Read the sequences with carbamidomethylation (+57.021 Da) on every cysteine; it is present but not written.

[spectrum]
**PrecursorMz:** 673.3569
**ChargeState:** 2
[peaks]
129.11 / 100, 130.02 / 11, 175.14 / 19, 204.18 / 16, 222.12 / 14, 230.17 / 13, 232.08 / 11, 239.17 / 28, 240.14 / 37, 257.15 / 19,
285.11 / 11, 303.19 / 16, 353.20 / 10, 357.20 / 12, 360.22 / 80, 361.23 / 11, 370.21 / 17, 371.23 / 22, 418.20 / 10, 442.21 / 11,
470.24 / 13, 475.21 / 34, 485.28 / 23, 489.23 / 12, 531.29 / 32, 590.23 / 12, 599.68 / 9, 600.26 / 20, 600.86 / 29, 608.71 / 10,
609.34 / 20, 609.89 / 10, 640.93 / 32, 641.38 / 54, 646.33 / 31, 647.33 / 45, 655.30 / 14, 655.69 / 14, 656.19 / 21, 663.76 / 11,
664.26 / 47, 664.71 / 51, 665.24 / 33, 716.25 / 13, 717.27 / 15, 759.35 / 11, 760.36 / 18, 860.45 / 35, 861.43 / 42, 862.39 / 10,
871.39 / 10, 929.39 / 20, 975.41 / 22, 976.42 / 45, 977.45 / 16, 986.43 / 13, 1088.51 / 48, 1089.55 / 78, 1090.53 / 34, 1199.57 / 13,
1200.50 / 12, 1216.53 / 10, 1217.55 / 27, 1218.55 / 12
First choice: KQLDTLGN[+0.9840]DKGR, firm
Chemical formula: C55H96N18O21
Error: -0.4 ppm
Matched intensity: 48%
Source protein: Keratin, type II cytoskeletal 4 (KRT4, P19013)
Residues: 197-208
Measured neutral mass: 1344.699 Da
Order not shown by the fragments: none
Peak assignments:
mz,ion
175.14,y1
232.08,y2
239.17,b2-H2O
240.14,b2-NH3
257.15,b2
353.20,b3-NH3
360.22,y3
361.23,y3 13C
370.21,b3
475.21,y4
485.28,b4
590.23,y5
609.34,y11(2+)
647.33,y6
664.71,precursor-H2O(2+)
760.36,y7
861.43,y8
862.39,y8 13C
871.39,b8
976.42,y9
977.45,y9 13C
986.43,b9
1089.55,y10
1090.53,y10 13C
1199.57,y11-H2O
1200.50,y11-H2O 13C
1217.55,y11
1218.55,y11 13C

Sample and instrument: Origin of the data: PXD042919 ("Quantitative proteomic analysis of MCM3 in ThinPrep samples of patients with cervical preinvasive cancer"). The sample comes from Homo sapiens. Sample details: material: cervical cytology cells (ThinPrep liquid-based sample); method: Orbitrap Fusion Lumos, DDA. Protease: trypsin. Expect fragment mass errors of up to 0.5 m/z.